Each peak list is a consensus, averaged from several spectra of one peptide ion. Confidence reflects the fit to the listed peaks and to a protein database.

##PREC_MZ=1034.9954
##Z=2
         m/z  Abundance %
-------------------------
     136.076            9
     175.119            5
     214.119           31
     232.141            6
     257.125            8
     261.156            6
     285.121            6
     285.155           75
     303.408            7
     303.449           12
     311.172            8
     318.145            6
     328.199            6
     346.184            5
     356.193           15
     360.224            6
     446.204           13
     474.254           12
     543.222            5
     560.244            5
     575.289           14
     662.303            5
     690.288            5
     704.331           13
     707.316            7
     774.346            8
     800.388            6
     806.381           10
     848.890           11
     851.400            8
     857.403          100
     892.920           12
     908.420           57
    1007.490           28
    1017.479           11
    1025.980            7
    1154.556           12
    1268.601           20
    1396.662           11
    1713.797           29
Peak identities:
175.119: y1
232.141: y2
346.184: y3
575.289: y6
704.331: y7
851.400: y8
908.420: y9
1007.490: y10
1154.556: y11
1268.601: y12
1396.662: y13
1713.797: y16
857.403: y16(2+)
892.920: y17(2+)
214.119: b2
285.155: b3
356.193: b4
848.890: y16-17(2+)
328.199: a4
1025.980: p-18(2+)
257.125: internal NAA
318.145: internal PGY
446.204: internal PGYQ
560.244: internal PGYQN
707.316: internal PGYQNF
136.076: imm Y
Interpretation: VNAAPGYQNFVGFETGANGR
Confidence: 99%
Alternatives: none
Elemental formula: C91H133N27O29
Bonds covered: 14 of 19
From protein: Colicin I receptor (cirA, P17315)
Position in protein: 494-513
Taxon: Escherichia coli

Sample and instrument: Biological source: Escherichia coli. Precursor fragmentation: HCD.